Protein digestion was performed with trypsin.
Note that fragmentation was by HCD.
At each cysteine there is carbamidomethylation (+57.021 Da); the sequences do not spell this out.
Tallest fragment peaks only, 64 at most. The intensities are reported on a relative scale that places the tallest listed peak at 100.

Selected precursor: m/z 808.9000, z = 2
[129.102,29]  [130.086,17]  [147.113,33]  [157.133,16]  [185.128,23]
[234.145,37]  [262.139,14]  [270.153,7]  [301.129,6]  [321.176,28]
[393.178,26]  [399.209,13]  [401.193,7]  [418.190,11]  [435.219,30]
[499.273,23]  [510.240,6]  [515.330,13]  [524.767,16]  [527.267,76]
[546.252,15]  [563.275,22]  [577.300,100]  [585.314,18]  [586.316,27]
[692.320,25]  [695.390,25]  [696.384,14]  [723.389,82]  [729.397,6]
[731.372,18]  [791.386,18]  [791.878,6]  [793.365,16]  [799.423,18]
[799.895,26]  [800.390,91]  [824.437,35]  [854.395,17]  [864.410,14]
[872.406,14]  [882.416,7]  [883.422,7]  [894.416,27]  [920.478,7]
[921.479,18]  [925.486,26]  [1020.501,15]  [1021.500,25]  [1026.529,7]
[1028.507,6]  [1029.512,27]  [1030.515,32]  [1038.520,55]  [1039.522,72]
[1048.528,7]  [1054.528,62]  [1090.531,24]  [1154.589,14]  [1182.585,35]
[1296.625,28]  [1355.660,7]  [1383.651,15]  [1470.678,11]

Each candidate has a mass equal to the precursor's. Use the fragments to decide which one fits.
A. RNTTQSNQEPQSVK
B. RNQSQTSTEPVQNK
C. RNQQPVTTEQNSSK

Option: C; peptide: RNQQPVTTEQNSSK.

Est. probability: 99%
Assigned peaks:
prec-NH3^2+ 800.390
b6 723.389
b4 527.267
b9 1054.528
y2 234.145
b7 824.437
b10 1182.585
y1 147.113
y4 435.219
y1-H2O 129.102
y3 321.176
b11 1296.625
y8 894.416
prec-H2O^2+ 799.895
b8 925.486
a6 695.390
y6 692.320
y10 1090.531
a4 499.273
y5 563.275
y1-NH3 130.086
y7 793.365
b12 1383.651
y5-NH3 546.252
a10 1154.589
b3 399.209
b13 1470.678
y4-NH3 418.190
a9 1026.529
a12 1355.660
b4-NH3 510.240